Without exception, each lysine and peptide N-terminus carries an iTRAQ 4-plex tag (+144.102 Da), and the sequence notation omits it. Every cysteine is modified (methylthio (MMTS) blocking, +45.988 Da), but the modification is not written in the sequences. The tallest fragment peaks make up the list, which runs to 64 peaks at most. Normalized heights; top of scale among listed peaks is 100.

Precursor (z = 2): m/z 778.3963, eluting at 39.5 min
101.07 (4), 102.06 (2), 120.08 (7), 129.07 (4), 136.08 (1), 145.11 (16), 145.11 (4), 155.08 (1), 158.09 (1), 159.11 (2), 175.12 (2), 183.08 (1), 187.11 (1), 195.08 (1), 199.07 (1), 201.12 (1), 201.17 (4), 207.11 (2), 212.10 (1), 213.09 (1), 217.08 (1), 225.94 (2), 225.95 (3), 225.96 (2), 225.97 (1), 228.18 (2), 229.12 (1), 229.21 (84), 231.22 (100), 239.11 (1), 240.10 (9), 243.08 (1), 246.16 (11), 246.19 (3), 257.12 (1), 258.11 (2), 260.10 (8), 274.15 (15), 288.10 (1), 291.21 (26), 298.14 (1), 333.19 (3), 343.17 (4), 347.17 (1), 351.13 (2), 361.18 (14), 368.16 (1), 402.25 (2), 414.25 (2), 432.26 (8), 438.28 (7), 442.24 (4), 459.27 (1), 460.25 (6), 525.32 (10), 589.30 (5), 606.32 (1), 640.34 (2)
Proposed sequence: ESVEQQADSFK
Reliability: 0.99
Mods: only the fixed ones
Chemical formula: C61[13C]6H106N16[15N]2O24
Calculated mass: 1554.7769 Da
Precursor error: +0.7 ppm
Bonds covered: 8 of 10
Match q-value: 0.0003
Protein: Dynamin-like GTPase OPA1, mitochondrial (Opa1, P58281)
Protein positions: 558-568
Organism: Mus musculus
Measured neutral mass: 1554.778 Da
Order taken from the database: Q5-A7
What each peak is:
m/z 291.21: y_1
m/z 145.11: tag ion
m/z 274.15: b_1
m/z 361.18: b_2
m/z 246.16: a_1
m/z 525.32: y_3
m/z 432.26: a_3
m/z 438.28: y_2
m/z 120.08: immonium F
m/z 460.25: b_3
m/z 589.30: b_4
m/z 101.07: immonium Q
m/z 442.24: b_3-H2O
m/z 343.17: b_2-H2O
m/z 333.19: a_2
m/z 102.06: immonium E
m/z 640.34: y_4

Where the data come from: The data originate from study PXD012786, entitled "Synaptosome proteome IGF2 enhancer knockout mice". The sample material stems from Mus musculus. Experimental condition: strain: 129S1 background; material: striatal synaptosomes; itraq channels: wild type and Igf2 enhancer knockout striatum pools. Digestion: trypsin. Recorded on Q Exactive.